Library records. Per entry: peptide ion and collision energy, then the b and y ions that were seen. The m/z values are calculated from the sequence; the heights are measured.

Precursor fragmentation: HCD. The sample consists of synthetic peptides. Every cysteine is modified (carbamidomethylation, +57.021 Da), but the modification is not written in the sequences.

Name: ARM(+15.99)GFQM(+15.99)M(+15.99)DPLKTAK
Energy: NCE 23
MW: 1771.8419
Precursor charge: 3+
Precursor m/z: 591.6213
# mass/charge;relative abundance;label
147.113;451;y1
218.150;165;y2
290.139;46;b5²⁺
319.198;199;y3
329.218;999;y6²⁺
354.168;116;b6²⁺
386.732;59;y7²⁺
427.686;416;b7²⁺
432.202;71;b4
447.293;91;y4
460.250;121;y8²⁺
501.204;208;b8²⁺
533.767;357;y9²⁺
558.717;591;b9²⁺
579.271;262;b5
597.797;129;y10²⁺
657.429;577;y6
663.786;91;b11²⁺
707.329;253;b6
727.833;62;b12²⁺
772.456;268;y7
773.359;95;y13²⁺
778.357;198;b13²⁺
813.875;597;b14²⁺
919.492;162;y8
1066.527;58;y9
1116.427;263;b9

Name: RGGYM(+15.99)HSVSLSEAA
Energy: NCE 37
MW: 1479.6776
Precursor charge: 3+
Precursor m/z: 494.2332
# mass/charge;relative abundance;label
161.092;468;y2
359.658;392;b6²⁺
403.174;999;b7²⁺
452.708;448;b8²⁺
496.224;693;b9²⁺
552.766;143;b10²⁺
581.250;194;b5
596.282;110;b11²⁺
718.309;177;b6
805.341;75;b7
991.441;62;b9

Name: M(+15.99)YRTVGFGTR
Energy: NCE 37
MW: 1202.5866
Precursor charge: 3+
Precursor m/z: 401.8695
# mass/charge;relative abundance;label
175.119;738;y1
234.107;24;b3²⁺
240.632;30;y4²⁺
276.167;106;y2
284.631;24;b4²⁺
311.106;19;b2
333.188;999;y3
447.251;78;y8²⁺
467.207;87;b3
480.257;289;y4
528.783;99;y9²⁺
537.278;891;y5
568.255;101;b4
636.346;115;y6
667.323;14;b5
724.345;56;b6
737.394;124;y7

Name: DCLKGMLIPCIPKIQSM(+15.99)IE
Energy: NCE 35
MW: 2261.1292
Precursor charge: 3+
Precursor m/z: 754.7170
# mass/charge;relative abundance;label
148.060;999;y1
261.145;882;y2
276.065;346;b2
389.149;217;b3
408.180;29;y3
409.699;50;b7²⁺
466.241;43;b8²⁺
481.255;114;y8²⁺
495.212;56;y4
517.244;66;b4
537.797;39;y9²⁺
574.265;77;b5
623.271;59;y5
666.339;272;y11²⁺
705.306;324;b6
736.355;50;y6
818.390;985;b7
864.450;80;y7
873.454;44;y15²⁺
884.470;49;b15²⁺
931.474;957;b8
961.502;634;y8
1001.503;245;b17²⁺
1074.586;76;y9
1188.557;133;b10
1301.641;71;b11
1331.670;71;y11

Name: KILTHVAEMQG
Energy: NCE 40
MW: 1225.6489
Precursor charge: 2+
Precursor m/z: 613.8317
# mass/charge;relative abundance;label
204.098;681;y2
242.186;175;b2
297.192;476;b5²⁺
335.138;196;y3
346.726;386;b6²⁺
355.270;146;b3
382.245;499;b7²⁺
446.766;535;b8²⁺
456.318;101;b4
512.286;40;b9²⁺
593.377;999;b5
692.445;387;b6
763.482;257;b7
771.345;47;y7
892.525;534;b8
1023.566;137;b9

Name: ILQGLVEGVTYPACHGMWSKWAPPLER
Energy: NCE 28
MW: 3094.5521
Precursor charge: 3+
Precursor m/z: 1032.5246
# mass/charge;relative abundance;label
175.119;279;y1
227.175;311;b2
355.234;176;b3
412.255;474;b4
525.340;281;b5
611.351;999;y5
624.408;115;b6
682.388;361;y6
753.451;108;b7
797.901;103;y13²⁺
868.468;282;y7
913.435;78;y15²⁺
961.961;897;y16²⁺
1043.493;238;y17²⁺
1094.017;422;y18²⁺
1143.551;232;y19²⁺
1172.062;559;y20²⁺
1207.593;126;b21²⁺
1236.583;502;y21²⁺
1286.117;372;y22²⁺
1342.659;101;y23²⁺
1371.170;152;y24²⁺
1457.736;174;y12

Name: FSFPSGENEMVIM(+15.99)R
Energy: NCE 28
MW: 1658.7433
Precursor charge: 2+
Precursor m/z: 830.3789
# mass/charge;relative abundance;label
175.119;27;y1
235.108;51;b2
322.154;41;y2
382.176;6;b3
435.238;81;y3
479.229;6;b4
534.307;35;y4
591.268;5;y10²⁺
639.794;999;y11²⁺
665.347;58;y5
713.329;359;y12²⁺
752.325;4;b7
794.390;36;y6
908.433;64;y7
1037.475;30;y8
1094.497;75;y9
1181.529;91;y10
1278.582;277;y11
1425.650;7;y12

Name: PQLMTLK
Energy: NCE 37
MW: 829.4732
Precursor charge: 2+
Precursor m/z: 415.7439
# mass/charge;relative abundance;label
147.113;771;y1
226.119;999;b2
260.197;335;y2
339.203;522;b3
361.245;377;y3
470.243;100;b4
492.285;252;y4
571.291;27;b5
605.369;226;y5
733.428;147;y6

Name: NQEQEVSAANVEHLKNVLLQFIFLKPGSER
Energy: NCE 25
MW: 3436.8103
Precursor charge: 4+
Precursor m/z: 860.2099
# mass/charge;relative abundance;label
175.119;66;y1
243.109;999;b2
372.151;382;b3
467.261;61;y8²⁺
500.210;172;b4
523.803;49;y9²⁺
545.268;438;y5
597.338;41;y10²⁺
629.253;189;b5
661.367;51;y11²⁺
673.363;204;y6
713.753;59;y18³⁺
717.909;39;y12²⁺
728.321;109;b6
756.767;28;y19³⁺
774.451;28;y13²⁺
786.447;137;y7
851.483;295;y22³⁺
875.162;232;y23³⁺
881.007;88;y15²⁺
904.173;896;y24³⁺
933.515;281;y8
937.196;661;y25³⁺
945.054;72;y16²⁺
980.210;505;y26³⁺
1001.596;47;y17²⁺
1022.896;472;y27³⁺
1046.599;144;y9
1065.910;870;y28³⁺
1134.647;101;y19²⁺
1193.668;104;y10
1196.616;34;b21²⁺
1241.203;52;y21²⁺
1276.721;75;y22²⁺
1321.726;56;y11
1326.693;42;b23²⁺
1355.756;72;y24²⁺